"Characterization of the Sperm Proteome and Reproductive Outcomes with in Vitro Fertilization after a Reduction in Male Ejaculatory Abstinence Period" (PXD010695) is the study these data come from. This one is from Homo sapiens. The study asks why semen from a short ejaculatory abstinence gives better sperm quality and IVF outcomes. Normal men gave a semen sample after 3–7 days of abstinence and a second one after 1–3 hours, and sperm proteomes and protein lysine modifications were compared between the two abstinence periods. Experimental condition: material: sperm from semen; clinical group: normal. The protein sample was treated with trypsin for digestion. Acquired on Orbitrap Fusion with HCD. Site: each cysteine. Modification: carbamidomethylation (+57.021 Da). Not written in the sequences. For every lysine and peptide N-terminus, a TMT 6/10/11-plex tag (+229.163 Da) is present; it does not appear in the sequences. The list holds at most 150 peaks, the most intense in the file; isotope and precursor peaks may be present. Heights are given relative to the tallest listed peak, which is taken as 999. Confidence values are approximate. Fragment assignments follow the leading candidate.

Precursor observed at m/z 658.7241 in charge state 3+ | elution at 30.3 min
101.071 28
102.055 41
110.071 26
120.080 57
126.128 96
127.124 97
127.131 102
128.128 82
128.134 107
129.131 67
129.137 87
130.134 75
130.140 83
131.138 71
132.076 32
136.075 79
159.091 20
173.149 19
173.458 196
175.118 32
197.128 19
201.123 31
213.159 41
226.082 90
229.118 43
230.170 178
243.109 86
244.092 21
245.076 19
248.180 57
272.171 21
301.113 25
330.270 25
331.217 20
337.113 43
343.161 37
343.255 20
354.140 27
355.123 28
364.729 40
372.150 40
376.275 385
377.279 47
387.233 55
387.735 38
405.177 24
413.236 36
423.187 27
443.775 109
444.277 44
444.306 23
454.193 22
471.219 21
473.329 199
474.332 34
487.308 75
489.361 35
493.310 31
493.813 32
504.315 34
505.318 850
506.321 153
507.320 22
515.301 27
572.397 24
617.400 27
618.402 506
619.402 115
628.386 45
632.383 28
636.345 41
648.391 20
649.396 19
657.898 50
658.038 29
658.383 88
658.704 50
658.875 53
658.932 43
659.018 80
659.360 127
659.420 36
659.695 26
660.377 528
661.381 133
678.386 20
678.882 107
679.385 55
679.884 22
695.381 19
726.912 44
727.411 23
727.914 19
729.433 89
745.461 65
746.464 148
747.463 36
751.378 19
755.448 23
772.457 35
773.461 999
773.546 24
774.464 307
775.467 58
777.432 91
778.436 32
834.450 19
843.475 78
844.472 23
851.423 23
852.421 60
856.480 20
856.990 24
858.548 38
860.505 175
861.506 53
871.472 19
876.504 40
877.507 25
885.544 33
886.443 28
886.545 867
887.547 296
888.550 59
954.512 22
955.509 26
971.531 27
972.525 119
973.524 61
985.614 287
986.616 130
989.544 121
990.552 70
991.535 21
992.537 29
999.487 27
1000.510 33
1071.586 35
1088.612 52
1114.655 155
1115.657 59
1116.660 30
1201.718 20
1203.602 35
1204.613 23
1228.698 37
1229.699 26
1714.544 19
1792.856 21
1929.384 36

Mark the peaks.
376.28 [y(1)+ +K] | 505.32 [y(2)+ +E] | 618.40 [y(3)+ +I] | 746.46 [y(4)+ +Q] | 860.51 [y(5)+ +N] | 989.54 [y(6)+ +E] | 1088.61 [y(7)+ +V] | 331.22 [b(1)+ +T] | 444.31 [b(2)+ +L] | 660.38 [b(4)+ +SE] | 773.46 [b(5)+ +I] | 886.55 [b(6)+ +I] | 985.61 [b(7)+ +V] | 1114.66 [b(8)+ +E] | 1228.70 [b(9)+ +N] | 487.31 [y(2)-H2O+] | 729.43 [y(4)-NH3+] | 364.73 [y(4)-H2O++] | 843.48 [y(5)-NH3+] | 971.53 [y(6)-H2O+] | 972.53 [y(6)-NH3+] | 1071.59 [y(7)-NH3+] | 755.45 [b(5)-H2O+] | 632.38 [a(4)+] | 745.46 [a(5)+] | 858.55 [a(6)+] | 201.12 [internal-LS] | 213.16 [internal-IV] | 226.08 [internal-EN-H2O] | 229.12 [internal-VE] | 243.11 [internal-NQ] | 244.09 [internal-EN] | 343.16 [internal-VEN] | 354.14 [internal-ENQ-H2O] | 372.15 [internal-ENQ] | 471.22 [internal-VENQ] | 101.07 [imm Q] | 102.06 [imm E] | 230.17 [cleaved tag] | 126.13 [reporter ion] | 127.12 [reporter ion] | 127.13 [reporter ion] | 128.13 [reporter ion] | 128.13 [reporter ion] | 129.13 [reporter ion] | 129.14 [reporter ion] | 130.13 [reporter ion] | 130.14 [reporter ion] | 131.14 [reporter ion] | 377.28 [y(1)+ iso1] | 506.32 [y(2)+ iso1] | 507.32 [y(2)+ iso2] | 619.40 [y(3)+ iso1] | 661.38 [b(4)+ iso1] | 747.46 [y(4)+ iso1] | 774.46 [b(5)+ iso1] | 775.47 [b(5)+ iso2] | 844.47 [y(5)-NH3+ iso1] | 861.51 [y(5)+ iso1] | 887.55 [b(6)+ iso1] | 888.55 [b(6)+ iso2] | 973.52 [y(6)-NH3+ iso1] | 986.62 [b(7)+ iso1] | 990.55 [y(6)+ iso1] | 1115.66 [b(8)+ iso1] | 1116.66 [b(8)+ iso2] | 1229.70 [b(9)+ iso1]

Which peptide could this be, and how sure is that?
TLSEIIVENQIEK
Confidence: near certain

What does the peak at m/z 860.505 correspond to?
m/z 860.505 is y(5)+: the last 5 residues (NQIEK), charge 1+.

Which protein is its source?
Cilia- and flagella-associated protein 44 (CFAP44, Q96MT7), residues 1109 to 1121.

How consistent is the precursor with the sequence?
+2.7 ppm, based on a calculated m/z of 658.7223.

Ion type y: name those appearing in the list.
y1, y2, y3, y4, y5, y6 and y7.